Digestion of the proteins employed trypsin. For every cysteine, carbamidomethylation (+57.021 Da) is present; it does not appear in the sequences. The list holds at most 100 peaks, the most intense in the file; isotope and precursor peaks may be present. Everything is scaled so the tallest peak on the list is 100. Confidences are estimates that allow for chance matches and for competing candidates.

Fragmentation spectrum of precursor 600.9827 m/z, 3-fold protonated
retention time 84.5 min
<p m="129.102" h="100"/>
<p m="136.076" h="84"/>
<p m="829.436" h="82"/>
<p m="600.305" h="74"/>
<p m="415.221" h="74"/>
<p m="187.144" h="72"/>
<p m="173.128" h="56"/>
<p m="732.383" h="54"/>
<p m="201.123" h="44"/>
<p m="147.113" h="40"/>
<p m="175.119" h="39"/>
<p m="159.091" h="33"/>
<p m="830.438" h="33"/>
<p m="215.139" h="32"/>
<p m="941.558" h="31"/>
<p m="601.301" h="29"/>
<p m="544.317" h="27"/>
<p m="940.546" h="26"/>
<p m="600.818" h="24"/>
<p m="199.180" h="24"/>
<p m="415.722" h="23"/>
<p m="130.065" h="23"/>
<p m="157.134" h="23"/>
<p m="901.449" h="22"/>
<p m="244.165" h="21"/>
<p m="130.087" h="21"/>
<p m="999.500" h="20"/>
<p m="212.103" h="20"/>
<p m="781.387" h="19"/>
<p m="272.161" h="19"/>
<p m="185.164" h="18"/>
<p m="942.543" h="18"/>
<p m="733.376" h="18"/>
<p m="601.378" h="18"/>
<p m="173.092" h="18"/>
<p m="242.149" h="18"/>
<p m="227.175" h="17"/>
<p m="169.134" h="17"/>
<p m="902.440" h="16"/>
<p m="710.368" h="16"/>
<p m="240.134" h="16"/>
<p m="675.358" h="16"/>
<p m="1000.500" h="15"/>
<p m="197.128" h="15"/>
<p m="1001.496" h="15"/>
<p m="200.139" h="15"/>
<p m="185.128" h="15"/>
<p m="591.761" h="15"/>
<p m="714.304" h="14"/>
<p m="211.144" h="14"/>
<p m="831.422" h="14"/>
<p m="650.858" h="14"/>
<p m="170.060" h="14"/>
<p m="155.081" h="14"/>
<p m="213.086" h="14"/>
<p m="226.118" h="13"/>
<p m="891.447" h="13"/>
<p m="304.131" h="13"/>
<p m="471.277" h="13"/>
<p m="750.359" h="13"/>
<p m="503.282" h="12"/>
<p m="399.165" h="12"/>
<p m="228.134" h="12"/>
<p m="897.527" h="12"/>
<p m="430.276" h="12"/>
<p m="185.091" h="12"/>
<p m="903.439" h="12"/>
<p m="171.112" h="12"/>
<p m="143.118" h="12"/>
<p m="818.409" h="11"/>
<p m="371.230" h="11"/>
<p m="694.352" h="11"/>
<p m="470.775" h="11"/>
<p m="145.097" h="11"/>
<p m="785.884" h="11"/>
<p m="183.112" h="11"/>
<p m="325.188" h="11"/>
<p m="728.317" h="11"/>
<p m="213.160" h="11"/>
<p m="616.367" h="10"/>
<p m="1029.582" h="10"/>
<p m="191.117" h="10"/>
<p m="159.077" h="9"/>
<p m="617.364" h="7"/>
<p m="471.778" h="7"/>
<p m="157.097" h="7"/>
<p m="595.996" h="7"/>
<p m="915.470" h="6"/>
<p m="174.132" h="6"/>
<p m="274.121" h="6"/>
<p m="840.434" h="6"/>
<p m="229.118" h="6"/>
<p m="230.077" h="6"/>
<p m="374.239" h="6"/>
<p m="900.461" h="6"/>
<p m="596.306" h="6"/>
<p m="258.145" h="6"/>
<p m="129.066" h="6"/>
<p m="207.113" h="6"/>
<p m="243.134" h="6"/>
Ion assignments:
m/z 175.119: y1 +R
m/z 430.276: y4 +AAI
m/z 544.317: y5 +N
m/z 675.358: y6 +M
m/z 732.383: y7 +G
m/z 829.436: y8 +P
m/z 415.221: y8^2+
m/z 900.461: y9 +A
m/z 215.139: b2 +TI
m/z 272.161: b3 +G
m/z 371.230: b4 +V
m/z 197.128: b2-H2O
m/z 187.144: a2
m/z 244.165: a3
m/z 226.118: internal-APG
m/z 230.077: internal-GGD
m/z 415.722: y8^2+ M+1
m/z 830.438: y8 M+1
Candidates, best first: {"TIGVLTSGGDAPGMNAAIR": "confident, 99%"}
Modifications: none | Error: +3.5 ppm | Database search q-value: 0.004 | Precursor neutral mass: 1799.926 Da | Residues whose order the peaks leave open: T1-I2, L5-D10, A16-I18